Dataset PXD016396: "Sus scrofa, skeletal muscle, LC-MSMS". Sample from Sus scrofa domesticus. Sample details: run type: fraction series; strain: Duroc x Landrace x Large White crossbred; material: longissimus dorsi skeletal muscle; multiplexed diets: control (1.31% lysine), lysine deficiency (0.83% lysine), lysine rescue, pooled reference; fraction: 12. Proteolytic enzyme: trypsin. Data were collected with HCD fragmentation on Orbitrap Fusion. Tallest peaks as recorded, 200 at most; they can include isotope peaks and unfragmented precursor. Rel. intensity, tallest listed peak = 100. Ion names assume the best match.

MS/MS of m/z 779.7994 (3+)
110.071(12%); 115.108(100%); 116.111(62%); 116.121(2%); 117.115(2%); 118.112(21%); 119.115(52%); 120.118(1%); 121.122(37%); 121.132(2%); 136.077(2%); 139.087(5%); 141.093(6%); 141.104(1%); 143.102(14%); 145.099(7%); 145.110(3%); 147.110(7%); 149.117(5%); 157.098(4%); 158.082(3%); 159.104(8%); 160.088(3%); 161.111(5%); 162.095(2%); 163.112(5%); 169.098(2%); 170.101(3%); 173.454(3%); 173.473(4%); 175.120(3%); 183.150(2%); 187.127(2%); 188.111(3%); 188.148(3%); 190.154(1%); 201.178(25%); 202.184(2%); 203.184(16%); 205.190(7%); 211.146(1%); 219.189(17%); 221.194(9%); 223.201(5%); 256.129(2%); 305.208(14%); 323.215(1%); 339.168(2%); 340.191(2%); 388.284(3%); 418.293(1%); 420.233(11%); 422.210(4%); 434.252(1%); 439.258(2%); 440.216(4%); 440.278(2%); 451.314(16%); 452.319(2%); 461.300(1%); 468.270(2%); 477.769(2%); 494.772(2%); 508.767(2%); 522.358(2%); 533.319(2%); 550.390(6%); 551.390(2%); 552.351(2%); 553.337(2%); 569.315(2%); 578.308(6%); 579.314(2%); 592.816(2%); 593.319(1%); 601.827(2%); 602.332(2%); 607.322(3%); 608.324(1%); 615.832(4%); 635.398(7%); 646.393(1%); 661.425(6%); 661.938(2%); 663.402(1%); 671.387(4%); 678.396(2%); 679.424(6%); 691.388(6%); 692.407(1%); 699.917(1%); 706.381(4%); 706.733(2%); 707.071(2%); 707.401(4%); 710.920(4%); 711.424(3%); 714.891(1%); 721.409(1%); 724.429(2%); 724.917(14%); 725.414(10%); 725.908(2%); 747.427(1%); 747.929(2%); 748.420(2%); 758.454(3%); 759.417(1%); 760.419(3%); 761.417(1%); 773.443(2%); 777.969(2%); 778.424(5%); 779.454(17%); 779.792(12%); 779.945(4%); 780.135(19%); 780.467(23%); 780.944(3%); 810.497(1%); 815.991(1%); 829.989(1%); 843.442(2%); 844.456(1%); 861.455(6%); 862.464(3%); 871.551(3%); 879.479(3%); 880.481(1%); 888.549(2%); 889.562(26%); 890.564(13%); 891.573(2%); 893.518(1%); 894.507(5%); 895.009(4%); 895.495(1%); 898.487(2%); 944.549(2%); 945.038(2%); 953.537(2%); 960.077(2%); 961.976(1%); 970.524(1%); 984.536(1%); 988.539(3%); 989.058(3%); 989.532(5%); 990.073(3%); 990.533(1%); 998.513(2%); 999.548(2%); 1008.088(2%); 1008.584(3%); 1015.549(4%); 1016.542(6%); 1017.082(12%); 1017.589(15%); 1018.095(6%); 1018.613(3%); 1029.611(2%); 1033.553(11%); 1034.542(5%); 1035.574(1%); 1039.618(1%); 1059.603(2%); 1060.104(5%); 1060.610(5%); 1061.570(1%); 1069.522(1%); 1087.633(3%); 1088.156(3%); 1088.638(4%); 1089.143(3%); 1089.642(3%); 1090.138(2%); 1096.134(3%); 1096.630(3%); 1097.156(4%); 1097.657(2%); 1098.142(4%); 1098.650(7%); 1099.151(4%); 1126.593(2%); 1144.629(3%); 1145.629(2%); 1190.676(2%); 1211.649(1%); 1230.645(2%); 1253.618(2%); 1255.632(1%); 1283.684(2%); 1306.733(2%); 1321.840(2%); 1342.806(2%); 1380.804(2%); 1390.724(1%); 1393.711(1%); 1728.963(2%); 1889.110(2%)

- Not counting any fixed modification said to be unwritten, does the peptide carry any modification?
  Yes. Reportable: an iTRAQ 8-plex tag on the N-terminus, an iTRAQ 8-plex tag on K8 and an iTRAQ 8-plex tag on K13.

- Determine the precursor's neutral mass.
  The neutral mass is 2336.376 Da, from (m/z − 1.00728) × 3.

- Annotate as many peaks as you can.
  451.314 = y1 +K(itraq8), 550.390 = y2 +V, 679.424 = y3 +E, 889.562 = y5 +PI, 1321.840 = y6 +K(itraq8), 661.425 = y6++, 420.233 = b1 +(itraq8)-D, 578.308 = b3 +SA, 691.388 = b4 +L, 879.479 = b6 +ST, 1016.542 = b7 +H, 508.767 = b7++, 724.917 = b8++ +K(itraq8), 773.443 = b9++ +P, 829.989 = b10++ +I, 894.507 = b11++ +E, 871.551 = y5-H2O, 760.419 = b5-H2O, 861.455 = b6-H2O, 998.513 = b7-H2O, 988.539 = a7, 110.071 = imm(H), 115.108 = reporter ion, 116.111 = reporter ion, 116.121 = reporter ion, 117.115 = reporter ion, 118.112 = reporter ion, 119.115 = reporter ion, 120.118 = reporter ion, 121.122 = reporter ion, 452.319 = y1 M+1, 551.390 = y2 M+1, 579.314 = b3 M+1, 725.414 = b8++ M+1, 761.417 = b5-H2O M+1, 862.464 = b6-H2O M+1, 880.481 = b6 M+1, 890.564 = y5 M+1, 891.573 = y5 M+2, 895.009 = b11++ M+1

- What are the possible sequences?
  1. (itraq8)-DSALSTHK(itraq8)PIEVK(itraq8): 99%

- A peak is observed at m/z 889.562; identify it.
  The peak at m/z 889.562 is y5: the last 5 residues (PIEVK), charge 1+.

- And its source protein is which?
  LIM domain binding 3 (LDB3, A0A8D1NJ73), residues 244 to 256 (not unique: other genes encoding it, 7).

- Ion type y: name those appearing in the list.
  y1, y2, y3, y5 and y6.